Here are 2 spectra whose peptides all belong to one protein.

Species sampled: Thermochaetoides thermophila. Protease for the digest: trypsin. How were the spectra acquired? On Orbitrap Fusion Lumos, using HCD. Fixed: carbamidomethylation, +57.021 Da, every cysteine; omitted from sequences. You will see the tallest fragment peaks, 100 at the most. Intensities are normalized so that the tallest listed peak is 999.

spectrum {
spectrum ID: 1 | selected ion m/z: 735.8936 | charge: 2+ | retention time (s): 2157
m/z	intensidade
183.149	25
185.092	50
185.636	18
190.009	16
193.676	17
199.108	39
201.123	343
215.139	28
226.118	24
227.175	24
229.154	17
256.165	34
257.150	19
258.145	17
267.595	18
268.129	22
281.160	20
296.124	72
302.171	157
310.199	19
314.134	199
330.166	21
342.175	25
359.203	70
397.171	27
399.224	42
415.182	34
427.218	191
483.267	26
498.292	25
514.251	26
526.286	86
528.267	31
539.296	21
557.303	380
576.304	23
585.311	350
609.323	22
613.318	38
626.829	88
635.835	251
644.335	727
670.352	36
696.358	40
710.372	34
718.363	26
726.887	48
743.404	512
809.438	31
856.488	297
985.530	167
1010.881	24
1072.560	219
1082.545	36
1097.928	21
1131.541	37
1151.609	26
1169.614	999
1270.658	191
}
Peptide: SITPSELVSPTPSR, 0.99
What each peak is: y_11 at 1169.61; y_6 at 644.34; y_7 at 743.40; y_5 at 557.30; y_11++ at 585.31; b_2 at 201.12; y_8 at 856.49; y_12++ at 635.84; y_10 at 1072.56; int. PSE at 314.13; int. PSEL at 427.22; y_12 at 1270.66; y_9 at 985.53; b_3 at 302.17; y_12-H2O++ at 626.83; int. PSELV at 526.29; int. PSE-H2O at 296.12; y_3 at 359.20; int. PS at 185.09; p-H2O++ at 726.89; b_4 at 399.22; int. TP at 199.11; int. PSELVS at 613.32; int. TPSE at 415.18; b_7-H2O at 710.37; y_10-NH3++ at 528.27; b_8-H2O at 809.44; int. IT at 215.14; y_11-H2O at 1151.61; y_3-NH3 at 342.18; y_11-H2O++ at 576.30; int. SEL at 330.17; y_5-H2O at 539.30

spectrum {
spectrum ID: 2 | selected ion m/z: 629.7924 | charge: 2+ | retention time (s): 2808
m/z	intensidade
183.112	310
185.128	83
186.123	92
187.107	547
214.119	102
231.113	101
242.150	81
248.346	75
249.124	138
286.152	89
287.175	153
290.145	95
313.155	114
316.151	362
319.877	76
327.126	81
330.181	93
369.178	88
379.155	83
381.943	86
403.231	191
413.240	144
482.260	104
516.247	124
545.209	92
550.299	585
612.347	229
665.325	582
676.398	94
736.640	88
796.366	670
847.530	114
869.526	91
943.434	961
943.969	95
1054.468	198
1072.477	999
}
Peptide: SVEFMDFIDR, 0.99
What each peak is: y_8 at 1072.48; y_7 at 943.43; y_6 at 796.37; y_4 at 550.30; y_5 at 665.33; b_2 at 187.11; b_3 at 316.15; y_8-H2O at 1054.47; y_3 at 403.23; y_2 at 290.15

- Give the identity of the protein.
  Putative dynein intermediate chain protein (CTHT_0056990, G0SCF1, Chaetomium thermophilum).

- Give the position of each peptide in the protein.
  SITPSELVSPTPSR (33-46), SVEFMDFIDR (225-234).

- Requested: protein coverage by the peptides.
  A total of 24 of 707 residues (3%).